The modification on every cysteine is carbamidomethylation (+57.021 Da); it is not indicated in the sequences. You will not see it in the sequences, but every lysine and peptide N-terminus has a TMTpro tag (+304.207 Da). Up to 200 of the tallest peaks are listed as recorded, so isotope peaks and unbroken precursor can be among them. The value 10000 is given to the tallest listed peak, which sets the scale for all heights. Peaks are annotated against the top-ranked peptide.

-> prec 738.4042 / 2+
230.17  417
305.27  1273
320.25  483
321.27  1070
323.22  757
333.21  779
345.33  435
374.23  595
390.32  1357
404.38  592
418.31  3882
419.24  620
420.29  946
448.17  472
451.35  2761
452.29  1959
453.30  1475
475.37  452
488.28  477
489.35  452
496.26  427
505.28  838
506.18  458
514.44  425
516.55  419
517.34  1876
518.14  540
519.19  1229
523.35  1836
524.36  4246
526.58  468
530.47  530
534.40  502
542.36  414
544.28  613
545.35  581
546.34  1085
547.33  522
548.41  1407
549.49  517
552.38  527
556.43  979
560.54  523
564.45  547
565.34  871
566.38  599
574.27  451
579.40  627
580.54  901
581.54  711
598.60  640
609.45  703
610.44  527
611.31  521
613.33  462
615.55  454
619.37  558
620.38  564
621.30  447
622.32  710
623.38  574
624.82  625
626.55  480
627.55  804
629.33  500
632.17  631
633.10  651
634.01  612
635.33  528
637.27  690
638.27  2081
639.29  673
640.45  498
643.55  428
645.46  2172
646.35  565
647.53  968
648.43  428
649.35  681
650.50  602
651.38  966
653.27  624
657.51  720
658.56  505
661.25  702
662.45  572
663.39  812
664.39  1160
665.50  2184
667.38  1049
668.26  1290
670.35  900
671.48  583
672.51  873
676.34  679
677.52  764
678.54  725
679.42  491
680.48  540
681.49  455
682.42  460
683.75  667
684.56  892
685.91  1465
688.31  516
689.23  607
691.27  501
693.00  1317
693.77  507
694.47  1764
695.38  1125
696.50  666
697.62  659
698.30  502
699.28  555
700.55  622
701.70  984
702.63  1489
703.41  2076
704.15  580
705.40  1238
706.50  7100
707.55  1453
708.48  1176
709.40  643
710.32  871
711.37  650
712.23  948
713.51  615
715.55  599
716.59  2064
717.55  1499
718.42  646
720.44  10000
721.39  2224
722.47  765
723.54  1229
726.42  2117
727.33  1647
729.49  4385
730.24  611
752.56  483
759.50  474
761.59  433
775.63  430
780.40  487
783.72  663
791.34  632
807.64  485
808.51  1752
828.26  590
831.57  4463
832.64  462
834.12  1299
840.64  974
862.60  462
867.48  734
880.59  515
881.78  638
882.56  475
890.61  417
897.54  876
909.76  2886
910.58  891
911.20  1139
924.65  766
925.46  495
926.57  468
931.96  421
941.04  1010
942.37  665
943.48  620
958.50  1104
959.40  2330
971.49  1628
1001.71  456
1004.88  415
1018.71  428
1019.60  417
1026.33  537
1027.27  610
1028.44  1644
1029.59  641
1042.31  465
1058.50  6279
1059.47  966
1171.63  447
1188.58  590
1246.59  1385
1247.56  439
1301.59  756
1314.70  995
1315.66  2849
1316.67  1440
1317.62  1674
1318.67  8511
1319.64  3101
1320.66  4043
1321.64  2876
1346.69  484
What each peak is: 1058.50 is y8+, 831.57 is y6+, 729.49 is p-H2O++, 418.31 is b1+, 959.40 is y7+, 645.46 is b3+, 517.34 is b2+, 808.51 is b4+, 971.49 is b5+, 390.32 is a1+, 668.26 is y5+, 1059.47 is y8+ M+1, 505.28 is y4+, 942.37 is y7-NH3+, 419.24 is b1+ M+1, 1188.58 is b7+, 646.35 is b3+ M+1, 518.14 is b2+ M+1, 448.17 is y3+, 832.64 is y6+ M+1
Proposed peptide: IVQYYGCLR
Posterior probability: 99%
Modifications: only the fixed ones | Molecular formula: C61[13C]7H107N15[15N]2O17S | Theoretical neutral mass: 1474.7927 Da | Intensity explained: 17% | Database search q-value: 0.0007 | Observed mass: 1474.794 Da | Residues the ladder does not order: L8-R9

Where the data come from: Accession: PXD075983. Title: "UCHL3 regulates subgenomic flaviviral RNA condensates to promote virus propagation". Source species: Homo sapiens. Biotin-labelled proteins captured on streptavidin magnetic beads, eluted by boiling, digested, TMT labelled, peptides fractionated; LC-MS/MS on Q Exactive Orbitrap. Recorded for this sample: strain: HEK293; material: streptavidin pulldown of cell lysate; extract: biotinylated proteins (BASU proximity labelling, streptavidin enrichment); mixed conditions: ZIKV sfRNA-BoxB or control RNA motif, Zika virus or mock infection. Proteins were cut into peptides with trypsin. Instrument = Q Exactive HF; fragmentation = CID. Fragment masses are of low resolution, good to about 0.5 m/z.